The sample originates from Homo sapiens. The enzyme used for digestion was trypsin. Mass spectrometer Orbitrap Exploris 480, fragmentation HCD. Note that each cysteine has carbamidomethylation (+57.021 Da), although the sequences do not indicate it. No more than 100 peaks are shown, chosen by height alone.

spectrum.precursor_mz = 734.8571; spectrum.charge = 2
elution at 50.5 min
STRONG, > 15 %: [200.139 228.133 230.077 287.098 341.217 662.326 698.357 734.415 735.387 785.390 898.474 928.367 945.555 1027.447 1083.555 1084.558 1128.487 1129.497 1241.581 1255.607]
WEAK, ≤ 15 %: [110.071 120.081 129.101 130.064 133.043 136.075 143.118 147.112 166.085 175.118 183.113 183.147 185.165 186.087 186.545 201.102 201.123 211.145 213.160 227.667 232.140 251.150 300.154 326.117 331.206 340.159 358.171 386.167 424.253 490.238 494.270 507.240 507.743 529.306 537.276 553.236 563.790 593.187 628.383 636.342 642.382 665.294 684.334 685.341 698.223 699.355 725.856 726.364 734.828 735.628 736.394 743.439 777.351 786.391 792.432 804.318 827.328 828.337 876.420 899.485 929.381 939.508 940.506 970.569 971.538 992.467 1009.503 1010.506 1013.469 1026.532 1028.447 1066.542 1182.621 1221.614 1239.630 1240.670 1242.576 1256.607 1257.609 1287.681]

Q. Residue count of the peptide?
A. 14 amino acid residues.

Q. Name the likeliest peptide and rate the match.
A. NDGVGQISGFYVGR (confidence 99%)

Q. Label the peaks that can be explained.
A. 1083.56 = y10, 785.39 = y7, 1084.56 = y10 isotope, 230.08 = b2, 287.10 = b3, 898.47 = y8, 698.36 = y6, 786.39 = y7 isotope, 1026.53 = y9, 899.49 = y8 isotope, 1009.50 = y9-NH3, 725.86 = parent-H2O²⁺, 232.14 = y2, 386.17 = b4, 358.17 = a4, 1182.62 = y11, 120.08 = imm. F, 726.36 = parent-H2O²⁺ isotope, 175.12 = y1, 1010.51 = y9-NH3 isotope, 136.08 = imm. Y, 1239.63 = y12, 494.27 = y4, 699.36 = y6 isotope, 1066.54 = y10-NH3, 1221.61 = y12-H2O, 331.21 = y3, 684.33 = b7, 553.24 = b6-H2O
Likely also present: NLLTVTSSDEMMK (2+, m/z 734.85): 147.11 = y1, 228.13 = b2, 341.22 = b3, 642.38 = b6, 827.33 = y7, 928.37 = y8, 1128.49 = y10